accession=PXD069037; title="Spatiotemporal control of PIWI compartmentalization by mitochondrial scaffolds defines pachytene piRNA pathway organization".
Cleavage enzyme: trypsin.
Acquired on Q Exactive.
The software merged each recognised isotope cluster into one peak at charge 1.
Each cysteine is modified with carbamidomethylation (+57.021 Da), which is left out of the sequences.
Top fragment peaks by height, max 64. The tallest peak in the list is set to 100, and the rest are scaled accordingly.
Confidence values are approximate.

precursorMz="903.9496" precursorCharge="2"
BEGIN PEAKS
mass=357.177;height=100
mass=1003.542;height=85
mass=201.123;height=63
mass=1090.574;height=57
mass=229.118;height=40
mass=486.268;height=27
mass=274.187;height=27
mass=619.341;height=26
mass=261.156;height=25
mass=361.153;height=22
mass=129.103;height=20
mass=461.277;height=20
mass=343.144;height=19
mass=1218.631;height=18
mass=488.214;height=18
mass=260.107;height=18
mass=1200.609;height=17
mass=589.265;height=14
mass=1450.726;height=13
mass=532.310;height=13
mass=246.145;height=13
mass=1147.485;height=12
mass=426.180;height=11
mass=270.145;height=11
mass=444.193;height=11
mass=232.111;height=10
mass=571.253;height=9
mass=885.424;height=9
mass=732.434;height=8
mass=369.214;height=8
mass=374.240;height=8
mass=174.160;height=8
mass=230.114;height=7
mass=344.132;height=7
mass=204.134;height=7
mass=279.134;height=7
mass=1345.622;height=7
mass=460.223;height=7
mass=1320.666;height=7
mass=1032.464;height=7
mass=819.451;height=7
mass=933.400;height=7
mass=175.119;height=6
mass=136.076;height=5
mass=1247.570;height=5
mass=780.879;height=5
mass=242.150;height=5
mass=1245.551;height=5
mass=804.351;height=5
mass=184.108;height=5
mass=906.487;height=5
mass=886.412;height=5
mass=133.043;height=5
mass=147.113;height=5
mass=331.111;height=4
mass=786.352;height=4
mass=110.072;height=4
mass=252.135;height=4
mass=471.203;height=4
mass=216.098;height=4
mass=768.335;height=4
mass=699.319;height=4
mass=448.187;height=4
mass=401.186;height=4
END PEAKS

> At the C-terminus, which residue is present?
Lysine (K).

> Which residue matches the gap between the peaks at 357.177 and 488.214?
Gap: 131.037 | Match: methionine (M) | Residue mass: 131.040

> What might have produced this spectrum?
  DIQMTQSPSSLSASLGGK, 0.99

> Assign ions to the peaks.
y1 +K at 147.113, y2 +G at 204.134, y3 +G at 261.156, y4 +L at 374.240, y6 +AS at 532.310, y7 +S at 619.341, y9 +SL at 819.451, y10 +S at 906.487, y11 +P at 1003.542, y12 +S at 1090.574, y13 +Q at 1218.631, y15 +MT at 1450.726, b2 +DI at 229.118, b3 +Q at 357.177, b4 +M at 488.214, b5 +T at 589.265, b7 +QS at 804.351, y1-H2O at 129.103, b5-H2O at 571.253, b6-H2O at 699.319, b7-H2O at 786.352, a2 at 201.123, a4 at 460.223, int(QS) at 216.098, int(TQ) at 230.114, int(QM-CO) at 232.111, int(IQ) at 242.150, int(QM) at 260.107, int(QMT-H2O) at 343.144, int(QMT) at 361.153, int(MTQS) at 448.187

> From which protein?
Immunoglobulin kappa chain variable 19-93 (Igkv19-93, A0A0G2JFZ3), residues 21 to 38.

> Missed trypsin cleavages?
There are none.

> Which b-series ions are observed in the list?
b2, b3, b4, b5 and b7.